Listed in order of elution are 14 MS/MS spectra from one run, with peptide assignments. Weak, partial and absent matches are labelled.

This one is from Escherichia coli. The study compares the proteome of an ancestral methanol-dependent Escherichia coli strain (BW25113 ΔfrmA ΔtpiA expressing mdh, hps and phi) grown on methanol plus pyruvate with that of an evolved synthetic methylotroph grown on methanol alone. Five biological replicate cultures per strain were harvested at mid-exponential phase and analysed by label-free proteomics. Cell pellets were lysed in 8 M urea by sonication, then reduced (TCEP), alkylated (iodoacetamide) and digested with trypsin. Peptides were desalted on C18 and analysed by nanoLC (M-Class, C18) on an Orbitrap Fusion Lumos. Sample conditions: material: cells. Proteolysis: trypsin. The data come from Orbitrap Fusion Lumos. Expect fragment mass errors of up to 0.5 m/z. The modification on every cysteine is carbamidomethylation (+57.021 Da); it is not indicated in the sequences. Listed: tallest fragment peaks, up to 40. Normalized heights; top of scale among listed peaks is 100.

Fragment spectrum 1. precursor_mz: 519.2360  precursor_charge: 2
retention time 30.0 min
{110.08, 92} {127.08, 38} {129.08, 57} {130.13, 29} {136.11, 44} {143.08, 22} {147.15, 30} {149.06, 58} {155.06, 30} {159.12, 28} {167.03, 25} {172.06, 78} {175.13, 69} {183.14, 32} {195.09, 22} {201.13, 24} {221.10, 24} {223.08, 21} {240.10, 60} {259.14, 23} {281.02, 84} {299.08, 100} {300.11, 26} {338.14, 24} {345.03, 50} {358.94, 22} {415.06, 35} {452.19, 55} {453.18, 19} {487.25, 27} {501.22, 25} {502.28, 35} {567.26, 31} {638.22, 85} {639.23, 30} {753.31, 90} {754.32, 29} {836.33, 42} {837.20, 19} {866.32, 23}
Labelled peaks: 175.13: y1, 338.14: y2, 452.19: y3, 567.26: y4, 638.22: y5, 753.31: y6, 866.32: y7, 172.06: b2, 155.06: b2-NH3, 136.11: imm Y, 639.23: y5+i, 754.32: y6+i
Hits:
1) GNLDAN(+0.98)NYR, moderate, 80%
2) GNLDANN(+0.98)YR, very weak, 20%
Source protein: 5-methyltetrahydropteroyltriglutamate--homocysteine methyltransferase (metE, Q8X8L5)

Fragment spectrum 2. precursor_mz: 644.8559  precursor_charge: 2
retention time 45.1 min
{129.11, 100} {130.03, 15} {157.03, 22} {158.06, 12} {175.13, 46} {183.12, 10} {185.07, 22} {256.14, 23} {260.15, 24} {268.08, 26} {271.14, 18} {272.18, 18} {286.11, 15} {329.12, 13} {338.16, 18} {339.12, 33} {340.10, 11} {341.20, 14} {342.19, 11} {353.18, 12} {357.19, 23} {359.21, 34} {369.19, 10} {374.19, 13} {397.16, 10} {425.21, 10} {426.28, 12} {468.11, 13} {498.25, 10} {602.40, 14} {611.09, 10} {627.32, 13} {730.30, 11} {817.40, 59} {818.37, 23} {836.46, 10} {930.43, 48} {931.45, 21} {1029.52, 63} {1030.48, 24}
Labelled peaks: 175.13: y1, 374.19: y3, 602.40: y5, 730.30: y6, 817.40: y7, 930.43: y8, 1029.52: y9, 260.15: b2, 359.21: b3, 157.03: y1-H2O, 286.11: y2-NH3, 357.19: y3-NH3, 341.20: b3-H2O, 818.37: y7+i, 931.45: y8+i, 1030.48: y9+i
Hits:
1) MKVISQVEAQR, very strong, 98%
Explained intensity: 51% | Source protein: Metalloprotease PmbA (pmbA, P0AFK1) | Order taken from the database: M1-K2, V7-E8, A9-Q10

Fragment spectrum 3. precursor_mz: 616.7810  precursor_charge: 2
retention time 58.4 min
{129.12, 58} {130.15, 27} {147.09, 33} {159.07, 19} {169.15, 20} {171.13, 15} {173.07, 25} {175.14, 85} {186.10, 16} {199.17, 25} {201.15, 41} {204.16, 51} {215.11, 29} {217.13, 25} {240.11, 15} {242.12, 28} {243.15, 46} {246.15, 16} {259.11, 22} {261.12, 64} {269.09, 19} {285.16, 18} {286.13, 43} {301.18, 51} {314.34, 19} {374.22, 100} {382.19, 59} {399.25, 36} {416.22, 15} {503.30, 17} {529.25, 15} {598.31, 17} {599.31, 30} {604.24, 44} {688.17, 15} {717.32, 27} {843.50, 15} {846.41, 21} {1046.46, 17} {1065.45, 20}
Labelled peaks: 147.09: y1, 204.16: y2, 301.18: y3, 382.19: b3, 529.25: b4, 129.12: y1-H2O, 186.10: y2-H2O, 217.13: a2
Hits:
1) MLHFCENPGK, very strong, 99%
Explained intensity: 24% | Source protein: Aerobic respiration control protein ArcA (arcA, P0A9Q3) | Order taken from the database: M1-H3, C5-N7

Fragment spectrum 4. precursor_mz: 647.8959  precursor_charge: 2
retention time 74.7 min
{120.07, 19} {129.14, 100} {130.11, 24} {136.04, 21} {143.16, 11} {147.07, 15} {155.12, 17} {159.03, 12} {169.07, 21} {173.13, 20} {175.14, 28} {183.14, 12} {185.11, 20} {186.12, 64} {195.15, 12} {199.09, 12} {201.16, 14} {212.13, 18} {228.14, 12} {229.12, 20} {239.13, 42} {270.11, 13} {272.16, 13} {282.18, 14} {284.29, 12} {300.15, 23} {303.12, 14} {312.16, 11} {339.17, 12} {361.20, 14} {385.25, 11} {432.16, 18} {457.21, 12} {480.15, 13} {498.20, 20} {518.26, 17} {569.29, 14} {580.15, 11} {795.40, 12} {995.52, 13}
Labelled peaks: 147.07: y1, 361.20: y3, 498.20: y4, 569.29: y5, 795.40: y7, 995.52: y9, 229.12: b2, 300.15: b3, 518.26: b10^2, 129.14: y1-H2O, 212.13: b2-NH3, 282.18: b3-H2O, 201.16: a2, 272.16: a3
Hits:
1) (+43.01)-GKATVILAHTIK, very weak, 30%

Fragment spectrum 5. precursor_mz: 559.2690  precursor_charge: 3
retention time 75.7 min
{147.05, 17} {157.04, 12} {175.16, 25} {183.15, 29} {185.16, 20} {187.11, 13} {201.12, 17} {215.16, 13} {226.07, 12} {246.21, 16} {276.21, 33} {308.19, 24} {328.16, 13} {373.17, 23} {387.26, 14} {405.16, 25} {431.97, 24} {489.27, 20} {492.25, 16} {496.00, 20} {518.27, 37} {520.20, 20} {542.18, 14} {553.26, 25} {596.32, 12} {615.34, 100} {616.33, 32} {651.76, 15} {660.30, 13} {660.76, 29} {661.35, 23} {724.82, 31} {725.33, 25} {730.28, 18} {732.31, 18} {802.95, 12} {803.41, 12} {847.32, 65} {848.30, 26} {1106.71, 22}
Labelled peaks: 175.16: y1, 276.21: y2, 405.16: y3, 518.27: y4, 615.34: y5, 308.19: y5^2, 373.17: b3, 187.11: b3^2, 520.20: b4, 732.31: b6, 847.32: b7, 157.04: y1-H2O, 387.26: y3-H2O, 492.25: a4, 730.28: y6 or y12^2, 553.26: precursor-H2O^3, 616.33: y5+i, 848.30: b7+i
Hits:
1) SERFPN(+0.98)DVDPIETR, strong, 90%
Explained intensity: 56% | Source protein: Pyruvate dehydrogenase E1 component (aceE, P0AFG9) | Order taken from the database: S1-R3, P5-N6, V8-D9

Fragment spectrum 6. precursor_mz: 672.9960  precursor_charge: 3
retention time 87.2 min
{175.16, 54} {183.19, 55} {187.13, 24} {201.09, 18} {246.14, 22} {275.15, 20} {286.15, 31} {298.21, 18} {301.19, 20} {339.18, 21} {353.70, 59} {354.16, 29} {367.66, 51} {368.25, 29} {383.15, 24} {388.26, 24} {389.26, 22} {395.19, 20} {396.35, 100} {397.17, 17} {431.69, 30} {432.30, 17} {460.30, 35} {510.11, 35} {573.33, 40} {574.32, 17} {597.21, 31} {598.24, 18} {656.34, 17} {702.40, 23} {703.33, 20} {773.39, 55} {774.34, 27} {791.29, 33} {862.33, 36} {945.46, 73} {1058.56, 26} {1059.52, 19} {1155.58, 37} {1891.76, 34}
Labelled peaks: 175.16: y1, 389.26: y3, 460.30: y4, 573.33: y5, 702.40: y6, 773.39: y7, 945.46: y9, 1058.56: y10, 1155.58: y11, 395.19: b4, 510.11: b5, 597.21: b6, 367.66: b7^2, 791.29: b8, 396.35: b8^2, 862.33: b9, 431.69: b9^2, 574.32: y5+i, 774.34: y7+i, 1059.52: y10+i
Hits:
1) (+27.99)-AGTHDSHGAPLGDAEIALTR, strong, 85%
Explained intensity: 60% | Source protein: Transketolase 1 (tktA, P27302) | Order taken from the database: A1-H4, G12-D13, L18-T19

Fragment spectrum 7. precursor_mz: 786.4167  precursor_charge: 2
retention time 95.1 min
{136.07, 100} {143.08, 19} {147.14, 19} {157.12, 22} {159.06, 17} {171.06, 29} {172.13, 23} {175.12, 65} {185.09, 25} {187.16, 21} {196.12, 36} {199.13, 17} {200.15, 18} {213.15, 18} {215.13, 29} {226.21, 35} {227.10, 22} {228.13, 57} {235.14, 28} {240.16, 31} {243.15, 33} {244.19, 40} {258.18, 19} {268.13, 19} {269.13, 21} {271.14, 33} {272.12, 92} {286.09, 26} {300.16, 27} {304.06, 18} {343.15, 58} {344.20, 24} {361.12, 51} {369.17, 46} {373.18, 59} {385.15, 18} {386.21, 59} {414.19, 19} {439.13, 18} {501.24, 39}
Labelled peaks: 147.14: y1, 373.18: y3, 501.24: y4, 271.14: b3, 386.21: b4, 258.18: y2-H2O, 243.15: a3
Hits:
1) (+43.01)-AGVDVLGISTDKPEK, very weak, 30%

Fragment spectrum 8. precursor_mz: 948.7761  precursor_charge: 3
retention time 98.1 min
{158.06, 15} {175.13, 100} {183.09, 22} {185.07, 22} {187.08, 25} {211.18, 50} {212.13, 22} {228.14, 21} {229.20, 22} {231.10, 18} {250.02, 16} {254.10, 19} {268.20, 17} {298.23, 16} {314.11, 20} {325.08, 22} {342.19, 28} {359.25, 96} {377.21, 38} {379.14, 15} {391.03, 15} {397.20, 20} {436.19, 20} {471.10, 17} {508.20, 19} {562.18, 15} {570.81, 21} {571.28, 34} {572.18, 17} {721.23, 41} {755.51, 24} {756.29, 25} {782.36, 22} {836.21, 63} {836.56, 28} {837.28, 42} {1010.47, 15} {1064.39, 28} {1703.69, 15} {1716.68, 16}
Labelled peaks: 175.13: y1, 359.25: y3, 755.51: y7, 571.28: y11^2, 228.14: b2, 342.19: b3, 721.23: b6, 836.21: b7, 1064.39: b9, 158.06: y1-NH3, 229.20: y2-NH3, 211.18: b2-NH3, 325.08: b3-NH3, 314.11: a3
Hits:
1) ARNYTDDVEFSCEDAGRTPIADLAR as its M+2 isotope, strong, 90%
Explained intensity: 51% | Source protein: 2-isopropylmalate synthase (leuA, Q8X9Z8) | Order taken from the database: A1-R2, Y4-D6, V8-E9, F10-D14, A15-T18, P19-D22, L23-A24

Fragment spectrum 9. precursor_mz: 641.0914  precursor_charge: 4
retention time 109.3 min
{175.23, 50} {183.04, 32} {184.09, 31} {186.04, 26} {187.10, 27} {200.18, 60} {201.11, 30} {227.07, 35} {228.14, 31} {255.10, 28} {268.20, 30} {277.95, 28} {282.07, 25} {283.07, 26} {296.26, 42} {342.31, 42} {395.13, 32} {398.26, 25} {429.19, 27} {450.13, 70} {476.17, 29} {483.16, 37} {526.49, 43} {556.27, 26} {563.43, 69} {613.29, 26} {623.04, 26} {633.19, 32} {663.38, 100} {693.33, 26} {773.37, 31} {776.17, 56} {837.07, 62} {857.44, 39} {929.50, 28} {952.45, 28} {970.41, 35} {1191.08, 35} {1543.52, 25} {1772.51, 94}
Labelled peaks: 175.23: y1, 450.13: y3, 563.43: y4, 282.07: y4^2, 773.37: y13^2, 837.07: y14^2, 663.38: b5, 776.17: b6
Hits:
1) (+27.99)-RYEGEIIQSDRPGENILLFKR, very weak, 35%

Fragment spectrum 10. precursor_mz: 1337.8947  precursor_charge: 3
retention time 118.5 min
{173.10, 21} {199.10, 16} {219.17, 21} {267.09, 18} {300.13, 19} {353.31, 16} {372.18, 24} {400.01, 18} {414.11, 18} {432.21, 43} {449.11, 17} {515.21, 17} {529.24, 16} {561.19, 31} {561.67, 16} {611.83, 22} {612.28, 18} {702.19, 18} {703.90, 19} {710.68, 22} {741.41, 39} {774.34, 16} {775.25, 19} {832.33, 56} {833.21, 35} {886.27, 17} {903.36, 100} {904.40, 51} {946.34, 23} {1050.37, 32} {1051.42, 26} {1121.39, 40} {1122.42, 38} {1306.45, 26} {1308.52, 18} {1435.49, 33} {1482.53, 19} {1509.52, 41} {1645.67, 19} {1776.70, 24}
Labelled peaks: 432.21: y3, 832.33: y7, 946.34: y8, 1306.45: y11, 1435.49: y12, 774.34: b7, 903.36: b8, 1050.37: b9, 1121.39: b10, 561.19: b10^2, 611.83: b11^2, 1509.52: b14, 414.11: y3-H2O, 529.24: y4-H2O, 1645.67: y28-H2O^2, 886.27: b8-NH3, 710.68: b13-H2O^2, 833.21: y7+i, 904.40: b8+i, 1051.42: b9+i
Hits:
1) RVDTCAAEFATDTAYMYSTYEEECEANPSTDREK as its M+1 isotope, strong, 90%
Explained intensity: 62% | Source protein: Carbamoyl phosphate synthase large chain (carB, P63737) | Order taken from the database: R1-A7, D12-A14, Y15-E22, C24-A26, P28-D31, R32-K34

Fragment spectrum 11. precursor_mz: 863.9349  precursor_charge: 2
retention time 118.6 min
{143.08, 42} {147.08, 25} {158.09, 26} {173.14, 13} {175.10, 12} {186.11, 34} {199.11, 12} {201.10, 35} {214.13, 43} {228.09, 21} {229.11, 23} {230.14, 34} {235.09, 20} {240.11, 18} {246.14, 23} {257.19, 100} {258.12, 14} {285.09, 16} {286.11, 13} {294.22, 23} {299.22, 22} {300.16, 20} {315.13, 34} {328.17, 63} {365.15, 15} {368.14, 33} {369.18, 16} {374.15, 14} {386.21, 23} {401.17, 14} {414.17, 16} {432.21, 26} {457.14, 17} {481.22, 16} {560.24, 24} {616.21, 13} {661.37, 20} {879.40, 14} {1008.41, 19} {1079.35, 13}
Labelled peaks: 147.08: y1, 246.14: y2, 432.21: y4, 560.24: y5, 661.37: y6, 879.40: y8, 1008.41: y9, 143.08: b1, 257.19: b2, 328.17: b3, 457.14: b4, 228.09: y2-H2O, 414.17: y4-H2O, 240.11: b2-NH3, 229.11: a2 or y2-NH3
Hits:
1) (+43.01)-VNAEYVEAFTKGEVK, strong, 85%
Explained intensity: 46% | Source protein: ATP synthase subunit alpha (atpA, P0ABB2) | Order taken from the database: Y5-V6, A8-F9, G12-E13

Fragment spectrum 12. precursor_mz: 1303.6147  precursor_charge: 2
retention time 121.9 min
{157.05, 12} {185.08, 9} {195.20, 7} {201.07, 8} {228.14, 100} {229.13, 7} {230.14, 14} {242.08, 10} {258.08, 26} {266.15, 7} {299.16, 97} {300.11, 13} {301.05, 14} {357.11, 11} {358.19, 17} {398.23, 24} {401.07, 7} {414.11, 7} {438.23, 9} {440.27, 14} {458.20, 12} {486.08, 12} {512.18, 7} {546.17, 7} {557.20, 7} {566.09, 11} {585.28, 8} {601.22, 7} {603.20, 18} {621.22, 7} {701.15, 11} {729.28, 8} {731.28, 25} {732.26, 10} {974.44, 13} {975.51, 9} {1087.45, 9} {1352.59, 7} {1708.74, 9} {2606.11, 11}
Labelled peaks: 546.17: y4, 603.20: y5, 731.28: y7, 974.44: y10, 1087.45: y11, 157.05: b1, 228.14: b2, 299.16: b3, 398.23: b4, 585.28: y5-H2O, 732.26: y7+i, 975.51: y10+i
Hits:
1) (+43.01)-IAAVAEDGEPCVTYIGADGAGHYVK, weak, 40%

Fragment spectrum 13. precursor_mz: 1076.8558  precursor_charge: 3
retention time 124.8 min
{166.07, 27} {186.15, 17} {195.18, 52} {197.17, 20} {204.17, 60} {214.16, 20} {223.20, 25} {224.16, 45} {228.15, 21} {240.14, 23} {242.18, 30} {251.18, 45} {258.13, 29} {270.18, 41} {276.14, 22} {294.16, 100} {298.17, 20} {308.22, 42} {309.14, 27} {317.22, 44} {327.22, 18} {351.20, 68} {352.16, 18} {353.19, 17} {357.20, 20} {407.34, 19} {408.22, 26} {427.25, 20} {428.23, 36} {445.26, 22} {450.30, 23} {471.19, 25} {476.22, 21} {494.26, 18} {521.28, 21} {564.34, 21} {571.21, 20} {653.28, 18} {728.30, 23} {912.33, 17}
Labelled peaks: 204.17: y2, 317.22: y3, 445.26: y4, 223.20: y4^2, 294.16: b2, 351.20: b3, 450.30: b4, 564.34: b5, 186.15: y2-H2O, 427.25: y4-H2O, 428.23: y4-NH3, 276.14: b2-H2O, 352.16: b3+i
Hits:
1) (+43.01)-IHGVNYSISSACATSAHCIGNAVEQIQLGK, very weak, 35%

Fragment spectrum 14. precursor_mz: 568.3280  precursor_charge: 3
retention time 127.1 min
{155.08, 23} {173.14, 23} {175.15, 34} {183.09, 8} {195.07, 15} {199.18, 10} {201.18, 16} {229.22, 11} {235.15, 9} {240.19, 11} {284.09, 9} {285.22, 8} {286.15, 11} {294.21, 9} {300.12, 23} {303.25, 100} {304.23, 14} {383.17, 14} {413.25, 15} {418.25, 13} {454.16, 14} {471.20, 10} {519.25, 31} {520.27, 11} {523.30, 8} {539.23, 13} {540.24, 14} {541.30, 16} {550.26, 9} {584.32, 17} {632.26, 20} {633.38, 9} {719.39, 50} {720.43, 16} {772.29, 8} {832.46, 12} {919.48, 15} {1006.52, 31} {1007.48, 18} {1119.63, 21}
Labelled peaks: 175.15: y1, 303.25: y2, 418.25: y3, 519.25: y4, 632.26: y5, 719.39: y6, 832.46: y7, 919.48: y8, 1006.52: y9, 1119.63: y10, 471.20: b4, 584.32: b5, 286.15: y2-NH3, 383.17: b3-NH3, 454.16: b4-NH3, 520.27: y4+i, 633.38: y5+i, 720.43: y6+i, 1007.48: y9+i
Hits:
1) (+43.01)-KIDAIISSLSITDKR, strong, 90%
Explained intensity: 62% | Source protein: Lysine/arginine/ornithine-binding periplasmic protein (argT, P09551) | Order taken from the database: K1-A4